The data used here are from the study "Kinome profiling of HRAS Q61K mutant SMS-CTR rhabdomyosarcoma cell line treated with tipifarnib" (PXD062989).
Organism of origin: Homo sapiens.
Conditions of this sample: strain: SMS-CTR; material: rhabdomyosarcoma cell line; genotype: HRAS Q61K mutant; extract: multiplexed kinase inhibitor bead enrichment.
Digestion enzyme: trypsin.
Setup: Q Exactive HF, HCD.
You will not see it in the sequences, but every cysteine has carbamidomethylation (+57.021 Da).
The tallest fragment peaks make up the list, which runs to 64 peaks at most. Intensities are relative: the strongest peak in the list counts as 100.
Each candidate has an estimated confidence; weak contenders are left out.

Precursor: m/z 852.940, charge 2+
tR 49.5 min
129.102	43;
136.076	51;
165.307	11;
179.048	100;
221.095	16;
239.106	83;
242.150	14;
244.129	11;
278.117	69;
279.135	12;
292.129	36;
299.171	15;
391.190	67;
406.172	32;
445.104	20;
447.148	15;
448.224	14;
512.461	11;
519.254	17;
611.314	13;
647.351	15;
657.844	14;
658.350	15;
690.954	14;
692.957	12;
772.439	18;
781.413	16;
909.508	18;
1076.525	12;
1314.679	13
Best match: YQNLKPIGSGAQGIVC (secure)
Monoisotopic mass: 1703.8665 Da
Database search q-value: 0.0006
Neutral mass: 1703.865 Da
Cleavage: one end was not made by the enzyme
Order taken from the database: Y1-Q2, P6-Q12
Identified fragments: 136.076 is immonium Y | 179.048 is y1 | 278.117 is y2 | 292.129 is b2 | 299.171 is internal QGI | 406.172 is b3 | 448.224 is y4 | 519.254 is b4 | 647.351 is b5 | 657.844 is b13^2+ | 658.350 is b13^2+ 13C | 1314.679 is b13